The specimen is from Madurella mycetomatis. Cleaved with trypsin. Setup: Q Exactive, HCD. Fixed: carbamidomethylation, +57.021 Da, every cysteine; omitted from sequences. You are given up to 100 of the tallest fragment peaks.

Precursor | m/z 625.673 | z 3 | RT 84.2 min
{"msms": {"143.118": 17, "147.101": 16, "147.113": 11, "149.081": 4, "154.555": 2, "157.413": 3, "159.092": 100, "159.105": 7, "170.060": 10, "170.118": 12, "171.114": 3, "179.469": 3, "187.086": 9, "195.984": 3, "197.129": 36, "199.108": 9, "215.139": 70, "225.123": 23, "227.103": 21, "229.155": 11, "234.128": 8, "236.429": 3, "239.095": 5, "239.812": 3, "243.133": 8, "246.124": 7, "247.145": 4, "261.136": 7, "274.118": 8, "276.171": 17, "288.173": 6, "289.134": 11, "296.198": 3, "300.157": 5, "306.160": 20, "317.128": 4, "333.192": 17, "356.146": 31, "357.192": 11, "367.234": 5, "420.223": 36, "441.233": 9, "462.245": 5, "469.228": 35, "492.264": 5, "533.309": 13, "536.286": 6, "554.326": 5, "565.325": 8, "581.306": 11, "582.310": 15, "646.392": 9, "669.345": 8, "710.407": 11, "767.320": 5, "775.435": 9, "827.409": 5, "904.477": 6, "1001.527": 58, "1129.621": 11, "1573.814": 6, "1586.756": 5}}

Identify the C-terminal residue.
K, lysine.

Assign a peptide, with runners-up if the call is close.
EIGLWFKPEELISWK
Match confidence: 0.99
Other contenders: none close

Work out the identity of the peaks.
- 143.118: int IG-CO
- 147.113: y1
- 159.092: imm(W)
- 171.114: int IG
- 199.108: int PE-CO
- 215.139: a2
- 225.123: b2-H2O
- 227.103: int PE
- 243.133: b2
- 246.124: int SW-CO
- 274.118: int SW
- 276.171: int FK
- 300.157: b3
- 333.192: y2
- 356.146: int PEE
- 357.192: int GLW
- 420.223: y3
- 469.228: int PEEL
- 492.264: y8-H2O(2+)
- 533.309: y4
- 581.306: b5-H2O
- 582.310: int PEELI
- 646.392: y5
- 669.345: int PEELIS
- 775.435: y6
- 904.477: y7
- 1001.527: y8
- 1129.621: y9

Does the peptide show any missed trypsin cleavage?
No.

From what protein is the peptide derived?
Nucleoside diphosphate kinase (MMYC01_204891, A0A175VZ89), residues 129 to 143.

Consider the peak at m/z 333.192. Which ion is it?
The peak at m/z 333.192 belongs to y2, i.e. the last 2 residues (WK), charge 1+.

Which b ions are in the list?
b2 and b3.